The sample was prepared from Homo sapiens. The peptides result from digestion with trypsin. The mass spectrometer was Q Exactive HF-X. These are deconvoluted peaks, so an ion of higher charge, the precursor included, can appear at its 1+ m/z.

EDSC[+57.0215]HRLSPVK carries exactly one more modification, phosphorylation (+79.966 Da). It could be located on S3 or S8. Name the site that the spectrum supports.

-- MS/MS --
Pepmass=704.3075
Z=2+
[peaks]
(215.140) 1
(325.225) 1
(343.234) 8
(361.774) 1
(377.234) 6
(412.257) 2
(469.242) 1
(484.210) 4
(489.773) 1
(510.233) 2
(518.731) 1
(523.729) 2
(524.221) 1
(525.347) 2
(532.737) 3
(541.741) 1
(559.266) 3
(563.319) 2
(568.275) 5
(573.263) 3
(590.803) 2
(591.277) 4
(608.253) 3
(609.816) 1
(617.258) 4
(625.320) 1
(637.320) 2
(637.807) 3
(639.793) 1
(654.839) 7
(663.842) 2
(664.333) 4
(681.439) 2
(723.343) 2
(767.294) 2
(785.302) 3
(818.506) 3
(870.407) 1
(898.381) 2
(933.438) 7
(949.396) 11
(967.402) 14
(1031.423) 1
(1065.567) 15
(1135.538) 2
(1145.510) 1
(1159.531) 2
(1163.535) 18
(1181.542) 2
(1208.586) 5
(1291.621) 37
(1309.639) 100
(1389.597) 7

The position is S8, as in EDSC[+57.0215]HRLS[+79.9663]PVK. The ions y4 at 510.233, b6 at 785.302 and b7 at 898.381 fit S8 and not S3.

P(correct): 0.99
Marked peaks: 1163.535 (y9); 1065.567 (y9-98); 967.402 (b8-98); 343.234 (y3); 484.210 (b8-98^2); 818.506 (y7-98); 785.302 (b6); 532.737 (b9-98^2); 573.263 (y9-18^2); 412.257 (y4-98); 898.381 (b7); 590.803 (y10-98^2); 767.294 (b6-18); 681.439 (y6-98); 510.233 (y4); 525.347 (y5-98); 325.225 (y3-18); 489.773 (y8-98^2); 639.793 (y10^2); 1145.510 (y9-18)